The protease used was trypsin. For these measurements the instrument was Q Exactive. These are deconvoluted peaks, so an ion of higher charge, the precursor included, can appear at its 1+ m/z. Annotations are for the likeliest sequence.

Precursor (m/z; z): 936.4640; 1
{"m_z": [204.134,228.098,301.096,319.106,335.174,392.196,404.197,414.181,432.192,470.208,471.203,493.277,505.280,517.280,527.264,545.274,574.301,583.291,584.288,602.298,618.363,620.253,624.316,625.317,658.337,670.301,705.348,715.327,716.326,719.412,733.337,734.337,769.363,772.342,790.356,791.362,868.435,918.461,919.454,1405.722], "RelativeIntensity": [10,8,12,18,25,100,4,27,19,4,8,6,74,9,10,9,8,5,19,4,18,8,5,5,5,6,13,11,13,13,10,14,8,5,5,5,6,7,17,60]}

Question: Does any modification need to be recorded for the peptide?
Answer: Yes. On the peptide: carbamidomethylation on C2.

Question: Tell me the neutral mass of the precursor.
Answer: The m/z less the proton mass (1.00728), all multiplied by 1, is 935.457 Da.

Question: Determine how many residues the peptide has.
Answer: It contains 9 residues.

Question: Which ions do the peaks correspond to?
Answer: y2 204.134, y3 335.174, y4 392.196, y5 505.280, y6 618.363, y7 719.412, b3 319.106, b4 432.192, b5 545.274, b6 602.298, b7 733.337, b8 790.356, b4-H2O 414.181, b5-H2O 527.264, b6-H2O 584.288, b7-H2O 715.327, b8-H2O 772.342, a4 404.197, a5 517.280, a6 574.301, p-H2O 918.461

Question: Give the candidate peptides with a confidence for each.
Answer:
1. GC(cam)TILGMGK [almost certain, 99%]

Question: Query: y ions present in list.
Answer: y2, y3, y4, y5, y6 and y7.